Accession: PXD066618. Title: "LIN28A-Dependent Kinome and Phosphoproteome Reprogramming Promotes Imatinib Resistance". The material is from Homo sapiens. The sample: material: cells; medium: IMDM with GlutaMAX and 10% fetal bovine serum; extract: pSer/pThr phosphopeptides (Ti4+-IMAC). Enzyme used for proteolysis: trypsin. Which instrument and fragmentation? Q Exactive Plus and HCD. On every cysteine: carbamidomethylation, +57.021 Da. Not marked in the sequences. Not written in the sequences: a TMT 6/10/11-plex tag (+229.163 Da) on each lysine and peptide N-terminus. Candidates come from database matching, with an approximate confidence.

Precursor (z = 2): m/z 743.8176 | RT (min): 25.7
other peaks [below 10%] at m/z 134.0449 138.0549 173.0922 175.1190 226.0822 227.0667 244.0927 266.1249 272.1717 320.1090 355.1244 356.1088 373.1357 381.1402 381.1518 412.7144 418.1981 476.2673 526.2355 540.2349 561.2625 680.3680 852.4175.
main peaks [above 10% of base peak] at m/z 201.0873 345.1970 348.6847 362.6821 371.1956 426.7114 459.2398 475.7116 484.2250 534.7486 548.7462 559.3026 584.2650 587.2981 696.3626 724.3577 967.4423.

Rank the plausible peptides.
1) DNQHQDEAEGD (confidence 99%)

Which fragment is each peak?
134.04 -> y1; 320.11 -> y3; 345.20 -> b1; 459.24 -> b2; 587.30 -> b3; 724.36 -> b4; 852.42 -> b5; 426.71 -> b5²⁺; 967.44 -> b6; 484.23 -> b6²⁺; 548.75 -> b7²⁺; 584.27 -> b8²⁺; 373.14 -> y4-H2O; 418.20 -> b5-NH3²⁺; 475.71 -> b6-NH3²⁺; 540.23 -> b7-NH3²⁺; 559.30 -> a3; 696.36 -> a4; 173.09 -> internal EA-CO; 201.09 -> internal EA; 244.09 -> internal QD; 266.12 -> internal QH; 381.15 -> internal HQD

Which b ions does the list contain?
b1, b2, b3, b4, b5, b6, b7 and b8.

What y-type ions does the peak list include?
y1 and y3.

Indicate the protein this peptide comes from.
Golgi integral membrane protein 4 (GOLIM4, O00461), residues 509 to 519.